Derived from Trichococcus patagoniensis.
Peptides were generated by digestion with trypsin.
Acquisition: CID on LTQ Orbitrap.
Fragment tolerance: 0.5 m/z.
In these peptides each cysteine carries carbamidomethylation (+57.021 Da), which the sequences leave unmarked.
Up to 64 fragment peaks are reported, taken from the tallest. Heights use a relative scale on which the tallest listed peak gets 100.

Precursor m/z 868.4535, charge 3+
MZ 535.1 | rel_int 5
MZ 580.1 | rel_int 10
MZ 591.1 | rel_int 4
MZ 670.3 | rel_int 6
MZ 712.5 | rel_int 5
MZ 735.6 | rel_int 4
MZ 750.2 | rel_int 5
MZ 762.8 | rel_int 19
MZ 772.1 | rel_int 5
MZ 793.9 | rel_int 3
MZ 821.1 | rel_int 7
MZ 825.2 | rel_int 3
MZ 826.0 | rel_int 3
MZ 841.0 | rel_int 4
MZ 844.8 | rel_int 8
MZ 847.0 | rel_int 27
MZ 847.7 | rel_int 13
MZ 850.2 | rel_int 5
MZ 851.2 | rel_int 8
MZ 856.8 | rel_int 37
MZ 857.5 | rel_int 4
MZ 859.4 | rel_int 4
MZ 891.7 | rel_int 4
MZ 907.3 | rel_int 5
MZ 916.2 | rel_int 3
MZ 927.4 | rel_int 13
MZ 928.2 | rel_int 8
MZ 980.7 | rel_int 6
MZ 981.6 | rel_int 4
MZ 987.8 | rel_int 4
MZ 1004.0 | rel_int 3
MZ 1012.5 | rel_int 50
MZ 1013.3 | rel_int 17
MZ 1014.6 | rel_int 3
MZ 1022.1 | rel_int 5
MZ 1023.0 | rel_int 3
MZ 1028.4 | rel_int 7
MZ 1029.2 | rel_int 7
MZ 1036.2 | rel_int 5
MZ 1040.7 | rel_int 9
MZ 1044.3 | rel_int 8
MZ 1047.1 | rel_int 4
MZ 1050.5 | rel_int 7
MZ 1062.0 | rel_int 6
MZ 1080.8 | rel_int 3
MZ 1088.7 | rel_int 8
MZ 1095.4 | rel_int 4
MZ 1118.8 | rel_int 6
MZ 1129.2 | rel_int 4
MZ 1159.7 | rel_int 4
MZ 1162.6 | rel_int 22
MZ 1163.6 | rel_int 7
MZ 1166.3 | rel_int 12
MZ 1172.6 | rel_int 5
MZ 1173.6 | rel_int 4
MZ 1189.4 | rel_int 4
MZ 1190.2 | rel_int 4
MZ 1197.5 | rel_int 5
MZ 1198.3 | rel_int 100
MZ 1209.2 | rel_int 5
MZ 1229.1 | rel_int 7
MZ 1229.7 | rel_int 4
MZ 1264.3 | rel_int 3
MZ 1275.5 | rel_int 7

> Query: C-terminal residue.
Lysine (K).

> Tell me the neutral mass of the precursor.
Taking the proton mass 1.00728 off the m/z and then multiplying by 3 gives 2602.339 Da.

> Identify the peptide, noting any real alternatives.
AHASNVGIASNLESAAGFLM[Oxidation]EKEIK (confident, 99%)

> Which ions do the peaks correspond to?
{"580.1": "b6", "927.4": "y17^2", "1012.5": "y19^2", "1062.0": "y20^2", "1162.6": "y22^2", "1198.3": "y23^2", "1229.1": "b24^2"}

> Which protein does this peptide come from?
Phosphoglycerate kinase (pgk, A0A2T5IN96), residues 157 to 181.

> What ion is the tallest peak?
The ion observed at m/z 1198.3 is y23^2. It represents the last 23 residues (ASNVGIASNLESAAGFLMEKEIK), charge 2+.

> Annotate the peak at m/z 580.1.
That's b6 at m/z 580.1, in other words the first 6 residues (AHASNV), charge 1+.

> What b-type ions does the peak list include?
b6 and b24.